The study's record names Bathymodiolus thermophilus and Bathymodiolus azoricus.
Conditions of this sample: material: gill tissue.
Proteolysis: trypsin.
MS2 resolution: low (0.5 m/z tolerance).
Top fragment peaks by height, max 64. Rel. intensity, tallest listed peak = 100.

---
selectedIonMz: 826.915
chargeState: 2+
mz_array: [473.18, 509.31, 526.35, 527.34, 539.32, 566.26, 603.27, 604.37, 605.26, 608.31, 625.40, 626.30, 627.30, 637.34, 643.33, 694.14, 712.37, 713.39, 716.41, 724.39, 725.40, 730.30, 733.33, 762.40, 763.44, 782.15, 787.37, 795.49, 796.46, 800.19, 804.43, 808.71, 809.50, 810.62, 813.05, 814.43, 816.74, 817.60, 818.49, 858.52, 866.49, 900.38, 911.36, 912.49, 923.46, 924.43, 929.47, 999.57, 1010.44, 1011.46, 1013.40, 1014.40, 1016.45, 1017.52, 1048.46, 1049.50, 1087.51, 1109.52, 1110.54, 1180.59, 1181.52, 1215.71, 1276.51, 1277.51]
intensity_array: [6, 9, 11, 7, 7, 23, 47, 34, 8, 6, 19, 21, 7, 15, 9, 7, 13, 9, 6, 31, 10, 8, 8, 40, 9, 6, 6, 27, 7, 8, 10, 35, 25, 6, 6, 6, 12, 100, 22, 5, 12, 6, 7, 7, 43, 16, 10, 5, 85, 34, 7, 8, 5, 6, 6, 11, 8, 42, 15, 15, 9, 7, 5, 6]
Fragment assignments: b5 (473.18); y5 (509.31); b6-H2O (526.35); y6 (566.26); b7-H2O (625.40); b7-NH3 (626.30); b7-NH3 M+1 (627.30); y7 (637.34); b7 (643.33); b8-H2O (712.37); y8 (724.39); y8 M+1 (725.40); b8 (730.30); b9 (787.37); y9 (795.49); y9 M+1 (796.46); precursor-H2O++ (817.60); b10 (858.52); y10 (866.49); b11-NH3 (912.49); y11 (923.46); y11 M+1 (924.43); b11 (929.47); b12-NH3 (999.57); y12 (1010.44); y12 M+1 (1011.46); b12 (1016.45); b13 (1087.51); y13 (1109.52); y13 M+1 (1110.54); y14 (1180.59); y14 M+1 (1181.52); b15 (1215.71)
Candidate: GLSNTAVSGAASAGAGSFK - near certain, 99%
Molecular formula: C69H113N21O26
Calculated mass: 1651.8166 Da
Bonds covered: 11 of 18
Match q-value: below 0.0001
Observed mass: 1651.815 Da
Order not shown by the fragments: G1-T5, G16-K19